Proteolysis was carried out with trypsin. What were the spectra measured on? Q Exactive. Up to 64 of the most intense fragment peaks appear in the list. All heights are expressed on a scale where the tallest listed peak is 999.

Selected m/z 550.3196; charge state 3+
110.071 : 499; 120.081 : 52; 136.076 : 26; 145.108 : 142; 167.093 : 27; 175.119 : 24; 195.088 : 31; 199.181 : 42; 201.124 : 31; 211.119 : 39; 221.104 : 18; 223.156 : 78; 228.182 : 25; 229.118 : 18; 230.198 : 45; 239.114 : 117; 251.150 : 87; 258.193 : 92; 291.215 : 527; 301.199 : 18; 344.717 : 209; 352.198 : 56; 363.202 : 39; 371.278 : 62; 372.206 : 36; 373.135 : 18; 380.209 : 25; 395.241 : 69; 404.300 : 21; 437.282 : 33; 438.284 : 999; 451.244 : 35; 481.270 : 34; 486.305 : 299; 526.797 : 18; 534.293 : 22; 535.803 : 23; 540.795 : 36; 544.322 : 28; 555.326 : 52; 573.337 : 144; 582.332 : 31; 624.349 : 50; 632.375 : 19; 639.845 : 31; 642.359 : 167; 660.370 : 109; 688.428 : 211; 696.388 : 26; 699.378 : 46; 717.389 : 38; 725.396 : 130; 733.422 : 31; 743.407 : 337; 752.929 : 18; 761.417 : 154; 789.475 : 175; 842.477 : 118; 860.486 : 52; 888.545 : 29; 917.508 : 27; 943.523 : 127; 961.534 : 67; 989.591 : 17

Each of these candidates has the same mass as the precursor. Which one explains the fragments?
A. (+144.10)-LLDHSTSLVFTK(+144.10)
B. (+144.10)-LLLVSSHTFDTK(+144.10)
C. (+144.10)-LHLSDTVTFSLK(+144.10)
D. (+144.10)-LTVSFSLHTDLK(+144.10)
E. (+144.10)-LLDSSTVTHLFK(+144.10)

The answer is E. Matched fragment ions of the b and y series: 7 for A, 5 for B, 4 for C, 4 for D and 19 for E.

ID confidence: 0.99
Annotation: [(291.215, "y1"), (438.284, "y2"), (688.428, "y4"), (344.717, "y4^2"), (789.475, "y5"), (395.241, "y5^2"), (888.545, "y6"), (989.591, "y7"), (582.332, "y9^2"), (639.845, "y10^2"), (696.388, "y11^2"), (258.193, "b1"), (371.278, "b2"), (486.305, "b3"), (573.337, "b4"), (660.370, "b5"), (761.417, "b6"), (860.486, "b7"), (961.534, "b8"), (555.326, "b4-H2O"), (642.359, "b5-H2O"), (743.407, "b6-H2O"), (842.477, "b7-H2O"), (943.523, "b8-H2O"), (540.795, "b9-H2O^2"), (230.198, "a1"), (632.375, "a5"), (733.422, "a6"), (544.322, "parent-H2O^3"), (201.124, "int TV"), (211.119, "int TH-CO"), (221.104, "int TH-H2O"), (223.156, "int HL-CO"), (229.118, "int LD"), (239.114, "int TH"), (251.150, "int HL"), (352.198, "int THL"), (110.071, "Imm-H"), (120.081, "Imm-F"), (145.108, "intact tag")]